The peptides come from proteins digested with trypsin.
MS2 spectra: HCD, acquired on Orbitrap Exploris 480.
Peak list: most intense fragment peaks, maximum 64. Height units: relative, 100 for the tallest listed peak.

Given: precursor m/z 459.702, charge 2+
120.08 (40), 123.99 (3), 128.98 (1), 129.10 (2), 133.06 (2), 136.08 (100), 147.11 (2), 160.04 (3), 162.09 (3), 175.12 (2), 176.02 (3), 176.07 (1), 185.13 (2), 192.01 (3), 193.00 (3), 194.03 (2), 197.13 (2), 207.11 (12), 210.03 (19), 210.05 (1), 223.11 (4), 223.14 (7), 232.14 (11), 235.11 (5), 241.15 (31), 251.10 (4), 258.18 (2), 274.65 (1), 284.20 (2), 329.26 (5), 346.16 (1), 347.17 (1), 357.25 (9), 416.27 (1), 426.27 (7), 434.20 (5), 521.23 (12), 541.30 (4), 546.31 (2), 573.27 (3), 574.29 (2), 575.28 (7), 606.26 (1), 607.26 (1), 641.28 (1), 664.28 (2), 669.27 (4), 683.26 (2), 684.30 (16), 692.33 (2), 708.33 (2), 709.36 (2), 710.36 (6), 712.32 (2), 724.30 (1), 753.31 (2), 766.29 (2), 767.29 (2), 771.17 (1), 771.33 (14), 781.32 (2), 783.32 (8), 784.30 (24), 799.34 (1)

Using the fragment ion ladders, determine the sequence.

The precursor sits at m/z 459.702 with charge 2+, so the neutral mass is 917.389 Da.

y ions read from the C-terminal end; the starting point is water plus a proton (19.018):
y1 175.12: +156.10 = R
y2 232.14: +57.02 = G
y3 347.17: +115.03 = D
y4 434.20: +87.03 = S
y5 521.23: +87.03 = S
y6 684.30: +163.07 = Y
y7 771.33: +87.03 = S
Last y ion to whole peptide (MH+): 147.07 = F

matched_peptide = FSYSSDGR; calculated_mass = 917.388 Da.

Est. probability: 99%
Fragment ions: imm. F (120.08); imm. Y (136.08); y1 (175.12); a2 (207.11); internal SY-CO (223.11); y2 (232.14); b2 (235.11); internal SY (251.10); y3 (347.17); y4 (434.20); y5 (521.23); y6 (684.30); y7-H2O (753.31); y7 (771.33)